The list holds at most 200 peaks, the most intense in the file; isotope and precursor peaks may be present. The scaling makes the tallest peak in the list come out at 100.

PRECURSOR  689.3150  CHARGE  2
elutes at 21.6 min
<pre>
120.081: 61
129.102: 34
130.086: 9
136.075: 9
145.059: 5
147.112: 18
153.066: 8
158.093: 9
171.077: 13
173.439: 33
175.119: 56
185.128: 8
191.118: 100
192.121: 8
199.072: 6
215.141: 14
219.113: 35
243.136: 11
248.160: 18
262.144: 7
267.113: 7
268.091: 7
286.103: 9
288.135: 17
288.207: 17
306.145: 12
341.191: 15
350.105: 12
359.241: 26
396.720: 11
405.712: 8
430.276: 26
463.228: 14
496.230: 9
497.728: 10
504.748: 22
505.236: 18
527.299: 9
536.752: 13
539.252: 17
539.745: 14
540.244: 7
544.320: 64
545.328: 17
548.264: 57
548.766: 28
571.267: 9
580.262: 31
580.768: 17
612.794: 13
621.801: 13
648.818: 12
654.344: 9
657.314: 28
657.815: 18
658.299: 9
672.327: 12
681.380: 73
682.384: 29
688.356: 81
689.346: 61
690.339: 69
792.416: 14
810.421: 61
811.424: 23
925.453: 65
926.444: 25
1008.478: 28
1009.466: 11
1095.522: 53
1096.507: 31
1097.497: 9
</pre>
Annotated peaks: [(175.119, "y1"), (288.207, "y2"), (359.241, "y3"), (430.276, "y4"), (544.320, "y5"), (681.380, "y6"), (341.191, "y6^2"), (810.421, "y7"), (405.712, "y7^2"), (925.453, "y8"), (463.228, "y8^2"), (536.752, "y9^2"), (580.262, "y10^2"), (219.113, "b2"), (306.145, "b3"), (158.093, "y1-NH3"), (527.299, "y5-NH3"), (792.416, "y7-H2O"), (504.748, "y9-CH4SO^2"), (1095.522, "y10-CH4SO"), (548.264, "y10-CH4SO^2"), (288.135, "b3-H2O"), (191.118, "a2"), (657.314, "parent-CH4SO^2"), (185.128, "internal AL"), (120.081, "imm(F)"), (192.121, "a2 13C"), (545.328, "y5 13C"), (548.766, "y10-CH4SO^2 13C"), (580.768, "y10^2 13C"), (657.815, "parent-CH4SO^2 13C"), (682.384, "y6 13C"), (811.424, "y7 13C")]
Interpretation: AFSM[Oxidation]DEHNAALR
ID confidence: firm
Mods: oxidation on M4 | Mass error: +0.8 ppm | Share of listed intensity explained: 60% | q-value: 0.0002 | From protein: G-protein coupled receptor family C group 5 member B (Gprc5b, Q923Z0)

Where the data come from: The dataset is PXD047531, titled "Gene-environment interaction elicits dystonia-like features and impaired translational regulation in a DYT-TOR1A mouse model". organism=Mus musculus. The study tests whether a peripheral nerve crush injury triggers dystonia-like movement in mice carrying the DYT-TOR1A knock-in mutation, compared with wild-type mice. Cortex, striatum and cerebellum from injured and naive animals were profiled by proteomics as part of a multi-omic analysis. Conditions of this sample: material: cerebral cortex; treatment: naive (no nerve injury); fraction: 5. The digestion used trypsin. The mass spectrometer used was Orbitrap Fusion, with HCD as the fragmentation method.